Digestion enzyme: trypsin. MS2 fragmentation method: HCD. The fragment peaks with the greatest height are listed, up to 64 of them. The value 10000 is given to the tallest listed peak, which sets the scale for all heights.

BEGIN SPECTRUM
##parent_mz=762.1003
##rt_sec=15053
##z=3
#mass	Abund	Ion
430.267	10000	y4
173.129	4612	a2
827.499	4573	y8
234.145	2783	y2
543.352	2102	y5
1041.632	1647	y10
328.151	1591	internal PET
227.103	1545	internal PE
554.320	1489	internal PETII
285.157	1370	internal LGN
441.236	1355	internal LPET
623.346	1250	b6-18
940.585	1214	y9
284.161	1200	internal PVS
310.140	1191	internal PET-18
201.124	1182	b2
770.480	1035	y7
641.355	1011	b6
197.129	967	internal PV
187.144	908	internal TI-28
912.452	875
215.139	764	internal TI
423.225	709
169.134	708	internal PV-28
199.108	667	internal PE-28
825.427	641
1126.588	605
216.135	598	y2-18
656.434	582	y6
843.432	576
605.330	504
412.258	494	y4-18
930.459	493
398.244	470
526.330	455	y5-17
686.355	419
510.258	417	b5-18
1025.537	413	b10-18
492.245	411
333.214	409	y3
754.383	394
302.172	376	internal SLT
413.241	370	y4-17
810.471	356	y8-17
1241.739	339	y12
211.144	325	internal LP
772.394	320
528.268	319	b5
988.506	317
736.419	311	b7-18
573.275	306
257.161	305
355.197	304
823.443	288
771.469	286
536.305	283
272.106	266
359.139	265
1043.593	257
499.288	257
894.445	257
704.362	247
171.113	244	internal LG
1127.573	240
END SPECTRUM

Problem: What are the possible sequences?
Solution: {"SLPETIISMASLTLGNILPVSK": "99%"}

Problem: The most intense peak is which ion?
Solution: m/z 430.267 is due to y4, that is, the last 4 residues (PVSK), charge 1+.

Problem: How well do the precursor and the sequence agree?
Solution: The expected m/z is 762.0993, making the error +1.4 ppm.